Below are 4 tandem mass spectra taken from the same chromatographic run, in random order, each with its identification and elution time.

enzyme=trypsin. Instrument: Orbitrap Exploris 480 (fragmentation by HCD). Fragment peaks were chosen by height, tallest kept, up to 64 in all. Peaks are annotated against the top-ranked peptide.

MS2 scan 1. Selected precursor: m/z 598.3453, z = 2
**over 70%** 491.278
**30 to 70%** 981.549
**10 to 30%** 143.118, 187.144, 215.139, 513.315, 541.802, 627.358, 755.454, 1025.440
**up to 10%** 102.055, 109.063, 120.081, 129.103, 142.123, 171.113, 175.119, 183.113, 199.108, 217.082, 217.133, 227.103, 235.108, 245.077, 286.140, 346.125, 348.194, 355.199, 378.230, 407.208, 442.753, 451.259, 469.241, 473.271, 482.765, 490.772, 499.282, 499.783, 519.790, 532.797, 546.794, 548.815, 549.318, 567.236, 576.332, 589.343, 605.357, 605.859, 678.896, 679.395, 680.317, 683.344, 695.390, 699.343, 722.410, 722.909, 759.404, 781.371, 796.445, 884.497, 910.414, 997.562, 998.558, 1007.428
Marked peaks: 175.12 is y1 +R, 513.32 is y4 +PQL, 627.36 is y5 +N, 755.45 is y6 +K, 378.23 is y6^2, 884.50 is y7 +E, 442.75 is y7^2, 981.55 is y8 +P, 491.28 is y8^2, 541.80 is y9^2 +T, 215.14 is b2 +IT, 482.77 is y8-NH3^2, 532.80 is y9-H2O^2, 187.14 is a2, 589.34 is precursor-H2O^2, 171.11 is internal TP-CO, 199.11 is internal TP, 227.10 is internal PE, 355.20 is internal PEK, 469.24 is internal PEKN, 102.06 is E immonium
What it could be:
1) ITPEKNPQLR (0.99)
RT: 60.5 min

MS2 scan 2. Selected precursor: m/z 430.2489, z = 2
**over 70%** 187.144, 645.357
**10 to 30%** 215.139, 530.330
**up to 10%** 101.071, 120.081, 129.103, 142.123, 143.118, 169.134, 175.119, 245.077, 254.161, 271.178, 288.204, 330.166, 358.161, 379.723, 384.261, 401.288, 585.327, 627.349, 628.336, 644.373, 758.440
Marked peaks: 175.12 is y1 +R, 288.20 is y2 +L, 401.29 is y3 +L, 530.33 is y4 +E, 645.36 is y5 +D, 758.44 is y6 +I, 379.72 is y6^2, 215.14 is b2 +TI, 330.17 is b3 +D, 271.18 is y2-NH3, 384.26 is y3-NH3, 627.35 is y5-H2O, 628.34 is y5-NH3, 187.14 is a2, 245.08 is internal DE, 358.16 is internal IDE
What it could be:
1) TIDELLR (0.99)
RT: 61.3 min

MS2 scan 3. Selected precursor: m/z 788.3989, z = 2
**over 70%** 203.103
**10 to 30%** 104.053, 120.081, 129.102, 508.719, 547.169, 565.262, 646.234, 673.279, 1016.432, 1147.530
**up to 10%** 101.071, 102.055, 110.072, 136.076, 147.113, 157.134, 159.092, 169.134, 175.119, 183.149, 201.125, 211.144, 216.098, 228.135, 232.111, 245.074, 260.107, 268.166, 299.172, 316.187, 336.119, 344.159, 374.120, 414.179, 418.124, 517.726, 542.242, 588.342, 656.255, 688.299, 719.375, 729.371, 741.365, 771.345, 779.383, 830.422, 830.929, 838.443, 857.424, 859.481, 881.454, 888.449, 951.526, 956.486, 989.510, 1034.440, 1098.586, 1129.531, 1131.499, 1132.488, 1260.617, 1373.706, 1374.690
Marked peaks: 203.10 is y2 +PS, 316.19 is y3 +L, 414.18 is b4, 542.24 is b5 +Q, 673.28 is b6 +M, 1034.44 is b9 +PYT, 1147.53 is b10 +L, 1260.62 is b11 +L, 1373.71 is b12 +L, 656.26 is b6-NH3, 1016.43 is b9-H2O, 1129.53 is b10-H2O, 779.38 is precursor-H2O^2, 183.15 is internal LP-CO, 211.14 is internal LP, 228.14 is internal VQ, 232.11 is internal QM-CO, 260.11 is internal QM, 588.34 is internal PYTLL, 101.07 is Q immonium, 104.05 is M immonium, 136.08 is Y immonium
What it could be:
1) C[Carbamidomethyl]GPVQMPYTLLLPS (0.99)
RT: 117.1 min

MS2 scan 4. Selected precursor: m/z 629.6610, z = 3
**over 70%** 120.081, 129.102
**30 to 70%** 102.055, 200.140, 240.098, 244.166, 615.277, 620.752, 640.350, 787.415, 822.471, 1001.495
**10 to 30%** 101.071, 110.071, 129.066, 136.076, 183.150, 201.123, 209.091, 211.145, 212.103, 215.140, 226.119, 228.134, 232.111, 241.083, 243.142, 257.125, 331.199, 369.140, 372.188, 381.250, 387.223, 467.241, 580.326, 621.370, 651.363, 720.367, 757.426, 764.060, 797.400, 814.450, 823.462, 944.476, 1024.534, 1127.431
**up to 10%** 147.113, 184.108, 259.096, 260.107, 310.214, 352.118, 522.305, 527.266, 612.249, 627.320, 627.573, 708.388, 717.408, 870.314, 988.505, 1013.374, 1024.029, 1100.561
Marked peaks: 387.22 is y4, 797.40 is y7 +C[Carbamidomethyl]IH, 944.48 is y8 +F, 1001.50 is y9 +G, 1100.56 is y10 +V, 814.45 is y15^2, 260.11 is b2 +C[Carbamidomethyl]V, 527.27 is b5 +PIG, 640.35 is b6 +L, 787.42 is b7 +F, 232.11 is a2, 310.21 is internal VPI, 381.25 is internal PIGL, 110.07 is H immonium, 120.08 is F immonium
What it could be:
1) C[Carbamidomethyl]VPIGLFVGFC[Carbamidomethyl]IHPTGL (0.99)
RT: 118.1 min